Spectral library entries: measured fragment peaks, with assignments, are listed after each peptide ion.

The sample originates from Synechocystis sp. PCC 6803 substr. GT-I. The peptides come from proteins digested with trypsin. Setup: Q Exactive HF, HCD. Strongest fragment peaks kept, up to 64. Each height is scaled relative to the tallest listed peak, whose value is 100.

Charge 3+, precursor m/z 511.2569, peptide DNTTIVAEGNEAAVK
129.102	11	y1-H2O
130.086	18	y1-NH3
143.118	9	VA-CO internal
147.113	36	y1
171.113	13	VA internal
172.071	6	GN internal
173.092	21	AE-CO internal
185.056	11	?
185.092	5	?
187.144	11	TI-CO internal
201.087	31	AE internal
202.082	7	a2
212.067	7	b2-H2O
213.051	7	b2-NH3
215.139	7	TI internal
230.077	28	b2
244.093	6	NE internal
246.181	24	y2
272.124	5	EAA internal
283.103	7	EGN-H2O internal
298.176	13	?
301.114	7	EGN internal
313.114	11	b3-H2O
315.130	7	NEA internal
317.218	30	y3
327.129	6	?
331.125	10	b3
355.125	9	?
370.136	6	?
372.151	6	AEGN internal
378.141	7	?
386.166	8	NEAA internal
388.255	33	y4
396.151	39	?
397.130	8	?
412.145	6	?
414.162	65	b4-H2O
426.161	11	?
432.172	16	b4
443.189	10	?
466.157	5	?
483.183	8	?
499.250	5	?
499.287	6	y5-H2O
509.236	15	?
517.299	16	y5
527.246	60	b5-H2O
545.257	14	b5
554.220	6	?
555.204	6	?
626.314	15	b6-H2O
627.299	11	b6-NH3
631.340	19	y6
644.325	9	b6
671.341	7	y7-NH3
688.362	100	y7
697.354	6	b7-H2O
698.337	6	b7-NH3
799.394	17	y8-H2O
800.383	10	y8-NH3
817.405	50	y8
852.420	6	?
888.442	58	y9
987.512	11	y10
Probability correct: 99%

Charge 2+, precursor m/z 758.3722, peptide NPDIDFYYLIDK
120.081	26	imm F
129.102	19	y1-H2O
130.086	14	y1-NH3
136.076	26	imm Y
147.113	36	y1
155.082	7	?
167.082	7	?
175.119	11	?
184.108	23	a2
185.092	20	PD-CO internal
195.077	50	b2-NH3
199.180	9	?
201.124	26	DI-CO internal
212.103	96	b2
213.087	58	PD internal
229.118	15	DI internal
244.130	7	y2-H2O
262.140	87	y2
263.102	7	DF internal
268.093	9	?
277.155	7	YL internal
292.093	34	?
293.077	20	?
309.119	16	b3-H2O
310.104	40	b3-NH3
326.170	13	PDI internal
327.131	39	b3
336.156	25	?
375.224	55	y3
395.192	19	?
412.219	8	a4
423.187	16	b4-NH3
426.166	22	DFY internal
440.217	19	b4
441.197	24	PDID internal
474.203	11	FYY internal
479.178	11	?
488.308	44	y4
521.189	9	?
538.215	10	b5-NH3
587.286	9	FYYL internal
588.265	8	PDIDF internal
589.229	23	DFYY internal
598.252	12	?
651.372	49	y5
664.362	13	?
674.317	9	a6
701.351	27	y11²⁺
702.312	36	b6
741.347	31	?
752.396	7	?
761.312	7	?
814.435	50	y6
817.343	7	?
848.347	8	b7-NH3
865.476	9	?
886.486	8	?
961.503	53	y7
1001.511	12	?
1023.028	8	?
1076.531	100	y8
1086.512	7	?
1189.615	53	y9
1304.642	43	y10
Probability correct: 99%

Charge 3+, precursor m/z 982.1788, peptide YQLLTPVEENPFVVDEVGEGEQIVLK
215.103	6	VD internal
217.134	10	PF-CO internal
242.150	4	QL internal
245.077	10	DE internal
245.128	8	PF internal
260.197	23	y2
275.102	5	b2-NH3
292.129	43	b2
315.129	4	GEQ internal
326.171	5	PVE internal
328.223	5	LLT internal
344.145	13	VDE internal
344.197	9	PFV internal
359.265	18	y3
373.135	5	EEN internal
393.177	6	?
405.213	32	b3
428.214	4	GEQI internal
443.212	4	VVDE internal
455.213	6	PVEE internal
472.349	10	y4
488.250	7	?
506.261	10	?
518.297	14	b4
552.229	4	?
558.292	6	PFVVD internal
569.256	25	PVEEN internal
591.350	5	a5
600.408	9	y5
601.334	15	b5-H2O
614.278	5	?
619.345	31	b5
642.828	6	?
670.303	7	?
687.339	4	PFVVDE internal
713.347	9	?
729.451	6	y6
785.383	7	?
786.471	35	y7
796.349	4	?
813.377	8	?
815.468	7	b7
826.434	4	?
912.446	14	?
914.434	4	?
915.515	18	y8
944.508	5	b8
954.522	4	y9-H2O
972.537	100	y9
1011.516	8	?
1013.497	6	?
1071.604	29	y10
1073.558	5	b9
1126.543	10	?
1169.582	7	b10-H2O
1187.594	31	b10
1200.649	13	y11
1255.584	7	?
1315.674	34	y12
1414.742	36	y13
1431.718	7	b12
1513.806	13	y14
1530.787	7	b13
1757.933	8	y16
Probability correct: 99%

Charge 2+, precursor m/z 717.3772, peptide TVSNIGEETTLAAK
101.071	6	?
120.081	16	?
128.107	2	?
129.102	6	y1-H2O
136.076	6	?
147.113	5	y1
157.061	3	?
173.129	100	a2
174.087	2	SN-CO internal
200.140	5	y2-H2O
201.124	44	b2
202.082	36	SN internal
217.134	3	?
218.150	8	y2
228.134	2	NI internal
230.113	3	?
233.129	2	?
245.128	3	?
269.186	2	?
270.145	4	b3-H2O
287.171	4	?
288.156	8	b3
289.187	12	y3
315.166	7	SNI internal
355.162	2	?
357.177	3	?
384.188	12	b4-H2O
385.169	3	b4-NH3
398.203	3	?
402.199	12	b4
402.271	6	y4
470.260	5	?
480.246	3	?
487.287	5	a5
488.294	7	?
497.272	4	b5-H2O
498.255	4	b5-NH3
503.319	4	y5
515.283	10	b5
516.782	2	y10²⁺
603.323	3	?
604.367	8	y6
608.807	2	y12-NH3²⁺
613.283	2	?
674.362	5	?
684.316	3	b7-NH3
702.328	3	?
708.374	2	parent-H2O²⁺
708.867	3	parent-NH3²⁺
733.409	12	y7
745.394	6	?
862.453	11	y8
870.415	2	?
893.472	3	?
901.463	4	y9-H2O
919.473	97	y9
929.453	2	?
951.950	2	?
1007.511	2	?
1032.558	16	y10
1146.600	9	y11
1179.558	3	?
1216.611	4	b12
1233.633	40	y12
Probability correct: 99%

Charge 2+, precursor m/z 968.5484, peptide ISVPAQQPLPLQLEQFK
141.102	3	PA-CO internal
147.113	2	y1
169.097	6	PA internal
183.113	2	b2-H2O
186.124	3	?
200.103	3	AQ internal
201.124	5	b2
240.098	3	?
257.124	9	QQ internal
269.161	2	?
282.181	9	b3-H2O
294.181	6	y2
297.156	36	PAQ internal
314.182	13	?
328.161	3	AQQ internal
337.150	2	?
337.186	2	?
339.203	4	QPL internal
356.156	3	?
397.219	6	?
407.203	3	?
408.187	5	?
410.239	3	?
422.240	5	y3
425.214	43	PAQQ internal
465.245	3	?
501.784	2	y8²⁺
522.267	2	PAQQP internal
524.282	3	?
538.299	5	?
551.282	6	y4
578.330	4	b6-H2O
581.329	3	PLQLE internal
593.304	4	?
607.365	2	?
618.324	2	?
635.351	10	PAQQPL internal
661.877	2	y11-H2O²⁺
662.429	2	?
664.366	8	y5
706.387	6	b7-H2O
709.387	3	PLQLEQ internal
724.399	4	b7
725.906	4	y12-H2O²⁺
726.405	5	y12-NH3²⁺
791.468	3	?
792.418	5	y6
810.444	8	y14-NH3²⁺
818.956	37	y14²⁺
868.491	6	y15²⁺
919.525	4	?
1002.561	46	y8
1066.591	3	?
1115.646	5	y9
1195.672	3	y10-NH3
1212.699	100	y10
1215.693	3	?
1322.745	3	y11-H2O
1323.733	17	y11-NH3
1340.757	8	y11
1451.792	5	y12-NH3
1468.816	3	y12
1539.854	4	y13
1636.907	12	y14
Probability correct: 99%

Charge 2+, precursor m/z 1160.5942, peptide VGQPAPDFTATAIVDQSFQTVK
169.097	10	PA internal
175.119	5	?
213.087	5	PD internal
257.161	4	a3
268.166	7	?
285.156	21	b3
288.203	21	?
311.171	7	?
342.214	7	?
347.229	6	y3
354.177	6	GQPA internal
360.155	8	PDF internal
381.176	8	PAPD internal
382.208	5	b4
400.220	5	?
408.223	6	?
425.250	5	a5
436.217	5	b5-NH3
453.246	22	b5
461.203	4	PDFT internal
475.287	5	y4
521.214	6	?
528.245	6	PAPDF internal
532.240	5	PDFTA internal
543.224	5	?
615.278	4	?
622.357	5	y5
671.282	4	?
684.810	5	?
686.314	6	?
700.329	5	?
704.329	5	?
709.387	7	y6
768.297	4	?
785.325	14	?
817.410	6	?
837.448	14	y7
872.416	6	?
898.408	46	?
925.470	7	y17-H2O²⁺
934.475	18	y17²⁺
952.473	23	y8
985.495	4	?
1009.516	9	y19-H2O²⁺
1018.521	28	y19²⁺
1051.543	33	y9
1073.547	8	y20-H2O²⁺
1164.627	22	y10
1235.664	20	y11
1304.609	6	?
1323.564	100	?
1336.712	28	y12
1368.599	7	?
1407.748	22	y13
1422.634	13	?
1423.616	7	?
1508.797	20	y14
1522.685	6	?
1655.867	11	y15
1770.890	5	y16
1849.937	4	y17-H2O
1867.946	67	y17
1938.980	6	y18
2036.040	11	y19
Probability correct: 99%